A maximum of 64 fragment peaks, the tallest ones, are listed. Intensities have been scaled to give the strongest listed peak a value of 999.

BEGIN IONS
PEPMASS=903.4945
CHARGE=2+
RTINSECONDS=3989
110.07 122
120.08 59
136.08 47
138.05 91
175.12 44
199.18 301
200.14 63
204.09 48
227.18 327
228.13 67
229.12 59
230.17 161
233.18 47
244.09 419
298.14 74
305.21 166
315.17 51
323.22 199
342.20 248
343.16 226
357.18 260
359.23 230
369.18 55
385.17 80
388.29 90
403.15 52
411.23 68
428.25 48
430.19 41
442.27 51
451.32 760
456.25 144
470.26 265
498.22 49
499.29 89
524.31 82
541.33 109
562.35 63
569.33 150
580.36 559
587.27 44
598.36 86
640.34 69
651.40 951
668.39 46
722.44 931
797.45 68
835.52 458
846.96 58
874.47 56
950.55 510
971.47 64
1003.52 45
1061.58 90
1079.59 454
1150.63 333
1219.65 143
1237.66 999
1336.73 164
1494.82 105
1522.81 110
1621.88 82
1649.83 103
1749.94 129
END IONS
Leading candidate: LLDQVSAEDLAAEK(tmtpro) 99%
Modified residues: a TMTpro tag on K14
Monoisotopic mass: 1804.9743 Da
Explained intensity: 78%
Backbone bonds with an ion: 12 of 13
Protein match: Biliverdin reductase A (Blvra, P46844)
Location: 261-274
Species: Rattus norvegicus
Measured neutral mass: 1804.974 Da
Order not shown by the fragments: none
Fragment assignments:
451.32 → y(1)
580.36 → y(2)
651.40 → y(3)
722.44 → y(4)
835.52 → y(5)
950.55 → y(6)
1079.59 → y(7)
1150.63 → y(8)
1237.66 → y(9)
1336.73 → y(10)
227.18 → b(2)
342.20 → b(3)
470.26 → b(4)
569.33 → b(5)
971.47 → b(9)
562.35 → y(2)-H2O
1061.58 → y(7)-H2O
1219.65 → y(9)-H2O
199.18 → a(2)
442.27 → a(4)
541.33 → a(5)
200.14 → internal-QV-CO
228.13 → internal-QV
229.12 → internal-LD
244.09 → internal-DQ
315.17 → internal-QVS
343.16 → internal-DQV
357.18 → internal-LDQ
403.15 → internal-SAED
430.19 → internal-DQVS
456.25 → internal-LDQV
305.21 → intact tag

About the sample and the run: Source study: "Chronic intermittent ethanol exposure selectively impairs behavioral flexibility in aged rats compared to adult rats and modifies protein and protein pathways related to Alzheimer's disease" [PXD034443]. The sample was obtained from Rattus norvegicus. Conditions of this sample: material: hippocampus; time: young adult (8 weeks old at start); tmt mix: ethanol gavage and water gavage rats; fraction: 13. Cleaved with trypsin. The instrument was Q Exactive HF.